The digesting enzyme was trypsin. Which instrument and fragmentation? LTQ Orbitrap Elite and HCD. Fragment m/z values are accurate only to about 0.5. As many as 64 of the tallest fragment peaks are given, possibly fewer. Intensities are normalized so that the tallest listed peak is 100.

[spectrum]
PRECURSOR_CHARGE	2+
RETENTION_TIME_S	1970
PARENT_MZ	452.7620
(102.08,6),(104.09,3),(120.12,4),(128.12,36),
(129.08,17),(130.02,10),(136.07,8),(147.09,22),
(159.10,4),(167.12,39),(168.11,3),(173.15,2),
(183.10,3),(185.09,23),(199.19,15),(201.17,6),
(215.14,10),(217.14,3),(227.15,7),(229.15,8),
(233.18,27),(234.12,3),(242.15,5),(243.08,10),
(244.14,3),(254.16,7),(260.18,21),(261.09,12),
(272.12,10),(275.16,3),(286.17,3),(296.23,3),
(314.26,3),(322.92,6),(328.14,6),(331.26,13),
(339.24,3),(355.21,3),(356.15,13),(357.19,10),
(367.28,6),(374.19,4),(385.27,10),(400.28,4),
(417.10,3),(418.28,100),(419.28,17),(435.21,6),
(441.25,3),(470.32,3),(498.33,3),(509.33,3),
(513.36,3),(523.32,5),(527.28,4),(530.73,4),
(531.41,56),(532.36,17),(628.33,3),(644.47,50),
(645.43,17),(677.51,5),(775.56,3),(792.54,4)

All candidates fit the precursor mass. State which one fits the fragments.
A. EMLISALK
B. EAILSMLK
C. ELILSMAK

Answer A: EMLISALK. Matched fragment ions of the b and y series: 10 for A, 7 for B and 6 for C.

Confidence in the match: high
Fragment annotation: y1 at 147.09 | y2 at 260.18 | y3 at 331.26 | y4 at 418.28 | y5 at 531.41 | y6 at 644.47 | y7 at 775.56 | b2 at 261.09 | b3 at 374.19 | y4-H2O at 400.28 | y5-H2O at 513.36 | b2-H2O at 243.08 | b3-H2O at 356.15 | a1 at 102.08 | a2 at 233.18 | Imm-M at 104.09 | y4 iso1 at 419.28 | y5 iso1 at 532.36